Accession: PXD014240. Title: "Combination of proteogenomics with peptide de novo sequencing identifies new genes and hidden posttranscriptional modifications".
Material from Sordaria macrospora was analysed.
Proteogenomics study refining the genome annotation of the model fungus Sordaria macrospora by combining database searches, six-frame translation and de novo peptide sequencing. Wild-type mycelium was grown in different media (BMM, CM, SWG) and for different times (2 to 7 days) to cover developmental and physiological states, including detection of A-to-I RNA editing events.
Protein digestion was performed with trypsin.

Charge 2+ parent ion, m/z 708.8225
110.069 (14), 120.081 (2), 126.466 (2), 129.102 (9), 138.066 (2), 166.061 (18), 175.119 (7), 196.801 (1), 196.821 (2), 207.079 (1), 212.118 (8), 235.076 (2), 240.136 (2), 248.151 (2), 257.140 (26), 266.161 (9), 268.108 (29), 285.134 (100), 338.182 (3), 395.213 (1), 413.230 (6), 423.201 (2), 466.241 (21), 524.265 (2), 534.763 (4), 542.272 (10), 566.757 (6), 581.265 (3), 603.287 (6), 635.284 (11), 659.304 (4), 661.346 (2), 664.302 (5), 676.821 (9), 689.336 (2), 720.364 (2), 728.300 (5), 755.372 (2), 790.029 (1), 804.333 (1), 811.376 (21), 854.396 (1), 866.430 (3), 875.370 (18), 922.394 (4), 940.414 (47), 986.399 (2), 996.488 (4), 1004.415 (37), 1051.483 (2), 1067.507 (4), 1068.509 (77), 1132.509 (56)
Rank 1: FHKEFM[Oxidation]DQYR
How sure: firm, 99%
PTMs: oxidation on M6
Mass error: +0.9 ppm
Explained intensity: 82%
Backbone bonds with an ion: 9 of 9
Precursor neutral mass: 1415.630 Da
Stretches of unproven order: none
Marked peaks: 110.07: immonium H; 120.08: immonium F; 175.12: y1; 257.14: a2; 266.16: int(HK); 285.13: b2; 338.18: y2; 413.23: b3; 466.24: y3; 524.27: b4-H2O; 542.27: b4; 566.76: y8 2+; 581.27: y4; 603.29: y9-CH4SO 2+; 635.28: y9 2+; 661.35: a5; 664.30: y5-CH4SO; 676.82: precursor-CH4SO 2+; 689.34: b5; 728.30: y5; 811.38: y6-CH4SO; 875.37: y6; 940.41: y7-CH4SO; 986.40: y7-H2O; 1004.42: y7; 1068.51: y8-CH4SO; 1132.51: y8